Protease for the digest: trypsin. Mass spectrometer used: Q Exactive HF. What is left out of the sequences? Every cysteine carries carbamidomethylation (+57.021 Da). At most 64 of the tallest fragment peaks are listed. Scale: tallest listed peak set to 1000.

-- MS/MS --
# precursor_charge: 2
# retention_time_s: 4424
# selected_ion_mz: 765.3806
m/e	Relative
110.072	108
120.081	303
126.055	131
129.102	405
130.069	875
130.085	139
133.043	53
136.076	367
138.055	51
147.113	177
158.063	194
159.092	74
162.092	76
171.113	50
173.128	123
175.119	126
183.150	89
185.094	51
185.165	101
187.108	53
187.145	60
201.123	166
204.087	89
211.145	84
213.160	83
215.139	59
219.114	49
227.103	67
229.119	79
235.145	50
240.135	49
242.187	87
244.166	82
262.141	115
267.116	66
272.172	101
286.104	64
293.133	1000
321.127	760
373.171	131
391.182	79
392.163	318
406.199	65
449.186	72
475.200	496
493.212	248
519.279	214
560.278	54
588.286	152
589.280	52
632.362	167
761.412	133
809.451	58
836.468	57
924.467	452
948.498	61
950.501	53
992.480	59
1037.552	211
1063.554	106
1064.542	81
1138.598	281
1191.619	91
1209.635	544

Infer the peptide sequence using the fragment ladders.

The precursor is at m/z 765.3806, its charge is 2+, and its neutral mass is 1528.747 Da.

y ions: C-terminus first, starting mass water plus a proton (19.018):
y1 147.113: +128.095 = K
y2 262.141: +115.028 = D
y3 391.182: +129.041 = E
y4 519.279: +128.097 = K
y5 632.362: +113.083 = L/I
y6 761.412: +129.050 = E
y7 924.467: +163.055 = Y
y8 1037.552: +113.085 = L/I
y9 1138.598: +101.046 = T
y10 1209.635: +71.037 = A
From the final y ion to the whole peptide (MH+): 320.12 = a stretch of undetermined residues

In the b series, reading runs from the N-terminus and begins at a proton (1.007):
b1 158.063: +157.056 = M with the terminal +26.02
b2 321.127: +163.064 = Y
b3 392.163: +71.036 = A
b4 493.212: +101.049 = T

Peptide: (+26)-MYATIYELKEDK | calculated mass: 1528.748 Da. Note that the steps do not separate L from I.

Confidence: high
Fragment annotation: 129.102 -> y1-H2O; 130.069 -> a1; 130.085 -> y1-NH3; 136.076 -> immonium Y; 147.113 -> y1; 158.063 -> b1; 187.145 -> internal TI-CO; 215.139 -> internal TI; 242.187 -> internal LK; 262.141 -> y2; 293.133 -> a2; 321.127 -> b2; 373.171 -> y3-H2O; 391.182 -> y3; 392.163 -> b3; 406.199 -> internal IYE; 475.200 -> b4-H2O; 493.212 -> b4; 519.279 -> y4; 588.286 -> b5-H2O; 632.362 -> y5; 761.412 -> y6; 924.467 -> y7; 1037.552 -> y8; 1138.598 -> y9; 1191.619 -> y10-H2O; 1209.635 -> y10